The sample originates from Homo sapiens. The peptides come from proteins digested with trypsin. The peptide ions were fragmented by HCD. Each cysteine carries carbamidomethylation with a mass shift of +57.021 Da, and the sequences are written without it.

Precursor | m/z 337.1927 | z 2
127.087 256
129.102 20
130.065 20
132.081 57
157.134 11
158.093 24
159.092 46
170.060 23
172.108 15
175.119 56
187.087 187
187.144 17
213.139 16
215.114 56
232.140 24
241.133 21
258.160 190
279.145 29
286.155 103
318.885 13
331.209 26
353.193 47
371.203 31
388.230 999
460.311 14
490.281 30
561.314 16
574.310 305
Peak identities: 388.230 [y4]; 574.310 [y5]; 258.160 [a2]; 286.155 [b2]; 175.119 [y1]; 215.114 [y2-NH3]; 159.092 [imm(W)]; 371.203 [y4-NH3]; 279.145 [y5-NH3++]; 331.209 [y3]; 158.093 [y1-NH3]; 232.140 [y2]
Potential peptides:
- VWGVGR (99%)